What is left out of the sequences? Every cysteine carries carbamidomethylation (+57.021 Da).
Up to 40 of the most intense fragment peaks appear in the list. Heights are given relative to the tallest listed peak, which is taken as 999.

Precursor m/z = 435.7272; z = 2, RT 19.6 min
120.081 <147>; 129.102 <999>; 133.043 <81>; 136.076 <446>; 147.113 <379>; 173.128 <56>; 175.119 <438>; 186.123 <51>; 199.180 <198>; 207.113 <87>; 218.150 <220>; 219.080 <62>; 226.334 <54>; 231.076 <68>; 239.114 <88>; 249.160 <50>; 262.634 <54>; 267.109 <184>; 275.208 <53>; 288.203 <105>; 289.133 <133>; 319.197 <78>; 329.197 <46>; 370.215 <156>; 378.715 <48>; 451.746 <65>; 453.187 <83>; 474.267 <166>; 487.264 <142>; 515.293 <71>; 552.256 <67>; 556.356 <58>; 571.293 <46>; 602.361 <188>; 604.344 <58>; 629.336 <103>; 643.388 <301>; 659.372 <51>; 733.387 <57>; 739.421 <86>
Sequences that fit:
- HEWVTAK (0.99)
Mods: none | Elemental formula: C40H59N11O11 | Theoretical neutral mass: 869.4396 Da | Mass error: +0.3 ppm | Explained intensity: 38% | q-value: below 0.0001 | Precursor neutral mass: 869.440 Da | Order not shown by the fragments: none
Ions assigned:
129.102,y1-H2O
147.113,y1
218.150,y2
267.109,b2
239.114,a2
453.187,b3
319.197,y3
552.256,b4
604.344,y5
733.387,y6

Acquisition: Species sampled: Rattus norvegicus. The sample: strain: Brown Norway; material: visual cortex. The proteins were cleaved with trypsin. MS/MS acquired on Orbitrap Exploris 480.